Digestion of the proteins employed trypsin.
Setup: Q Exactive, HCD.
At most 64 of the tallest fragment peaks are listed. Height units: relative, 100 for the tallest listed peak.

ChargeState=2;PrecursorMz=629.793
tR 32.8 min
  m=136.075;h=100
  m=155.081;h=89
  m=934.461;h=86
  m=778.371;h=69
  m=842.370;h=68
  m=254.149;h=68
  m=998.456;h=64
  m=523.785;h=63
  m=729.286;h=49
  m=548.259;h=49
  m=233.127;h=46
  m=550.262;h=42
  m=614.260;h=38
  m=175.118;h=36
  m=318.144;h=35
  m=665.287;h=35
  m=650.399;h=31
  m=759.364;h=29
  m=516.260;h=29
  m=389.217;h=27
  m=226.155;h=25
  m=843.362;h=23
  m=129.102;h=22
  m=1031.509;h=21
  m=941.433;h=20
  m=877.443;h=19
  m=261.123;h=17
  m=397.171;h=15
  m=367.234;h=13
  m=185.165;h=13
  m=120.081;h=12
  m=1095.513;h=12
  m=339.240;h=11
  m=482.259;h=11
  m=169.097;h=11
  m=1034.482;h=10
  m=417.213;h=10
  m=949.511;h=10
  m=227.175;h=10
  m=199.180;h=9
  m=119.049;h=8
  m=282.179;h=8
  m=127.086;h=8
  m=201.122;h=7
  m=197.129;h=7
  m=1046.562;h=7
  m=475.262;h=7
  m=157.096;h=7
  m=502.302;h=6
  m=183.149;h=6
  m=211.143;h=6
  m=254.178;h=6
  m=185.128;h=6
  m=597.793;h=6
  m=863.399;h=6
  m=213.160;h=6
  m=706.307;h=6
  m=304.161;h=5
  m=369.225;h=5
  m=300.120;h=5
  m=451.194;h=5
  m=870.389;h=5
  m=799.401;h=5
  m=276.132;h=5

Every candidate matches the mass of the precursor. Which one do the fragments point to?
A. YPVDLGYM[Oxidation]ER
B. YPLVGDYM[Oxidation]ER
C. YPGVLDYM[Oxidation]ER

It's C: YPGVLDYM[Oxidation]ER. The counts of b and y ions that match are 8 for A, 9 for B and 13 for C.

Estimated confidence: very strong, 99%
Annotation: 136.075 (Y immonium); 934.461 (y8-CH4SO); 778.371 (y6-CH4SO); 842.370 (y6); 254.149 (PGV internal); 998.456 (y8); 729.286 (y5); 548.259 (y9++); 233.127 (a2); 550.262 (y4-CH4SO); 614.260 (y4); 175.118 (y1); 318.144 (b3); 665.287 (y5-CH4SO); 516.260 (y9-CH4SO++); 389.217 (a4); 1031.509 (y9-CH4SO); 941.433 (y7); 877.443 (y7-CH4SO); 261.123 (b2); 367.234 (PGVL internal); 1095.513 (y9); 482.259 (PGVLD internal); 417.213 (b4); 597.793 (precursor-CH4SO++); 304.161 (y2); 451.194 (y3)